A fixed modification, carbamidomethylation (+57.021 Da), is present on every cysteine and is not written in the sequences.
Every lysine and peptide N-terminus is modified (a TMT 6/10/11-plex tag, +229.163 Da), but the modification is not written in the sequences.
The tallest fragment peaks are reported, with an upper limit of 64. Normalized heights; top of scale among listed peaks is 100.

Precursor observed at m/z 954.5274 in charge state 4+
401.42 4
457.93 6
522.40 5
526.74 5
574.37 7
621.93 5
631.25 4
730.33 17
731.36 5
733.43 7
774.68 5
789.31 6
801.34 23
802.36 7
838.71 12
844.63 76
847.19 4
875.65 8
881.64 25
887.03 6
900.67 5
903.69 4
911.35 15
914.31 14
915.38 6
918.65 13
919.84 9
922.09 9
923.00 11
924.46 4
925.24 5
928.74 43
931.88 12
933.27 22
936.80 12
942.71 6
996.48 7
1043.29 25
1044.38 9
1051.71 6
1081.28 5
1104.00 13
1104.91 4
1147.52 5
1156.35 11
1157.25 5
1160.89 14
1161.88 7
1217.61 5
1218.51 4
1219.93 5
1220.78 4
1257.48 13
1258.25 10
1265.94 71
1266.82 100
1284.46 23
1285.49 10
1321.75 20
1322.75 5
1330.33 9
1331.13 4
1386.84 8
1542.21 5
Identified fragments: 631.25 b4, 730.33 b5, 731.36 b5 isotope, 733.43 y2, 789.31 y7++, 801.34 b6, 802.36 b6 isotope, 844.63 y16+++, 914.31 b7, 915.38 b7 isotope, 931.88 y10++, 1043.29 b8, 1044.38 b8 isotope, 1104.00 y13++, 1156.35 b9, 1157.25 b9 isotope, 1160.89 y14++, 1217.61 y15++, 1257.48 y16-NH3++ or y16-H2O++, 1265.94 y16++, 1284.46 b10, 1285.49 b10 isotope, 1330.33 y17++, 1386.84 y18++
Candidate: TQDGVALEIQPLNSQEGIDNEEKDKK (confidence 0.99)
Elemental formula: C153[13C]16H280N38[15N]4O56 | Theoretical neutral mass: 3814.0772 Da | Precursor error: +0.9 ppm | Intensity explained: 47% | Backbone bonds with an ion: 13 of 25 | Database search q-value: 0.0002 | Protein: Plasma membrane calcium-transporting ATPase 4 (ATP2B4, P23634) | Position in protein: 315-340 | Order taken from the database: T1-G4, S14-E16, G17-D19, N20-D24

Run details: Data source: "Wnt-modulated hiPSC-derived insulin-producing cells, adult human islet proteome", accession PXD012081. Sample source (organism): Homo sapiens. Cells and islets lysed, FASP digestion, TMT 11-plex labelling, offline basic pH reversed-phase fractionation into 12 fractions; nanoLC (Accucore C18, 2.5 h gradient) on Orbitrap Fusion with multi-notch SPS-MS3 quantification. Experimental condition: run type: fraction series; material: hiPSC-derived pancreatic endocrine cells and adult pancreatic islets (mixed in TMT pool); extract: basic pH reversed-phase peptide fraction. Cleavage enzyme: trypsin. Measured on Orbitrap Fusion (CID). Fragment masses are of low resolution, good to about 0.5 m/z.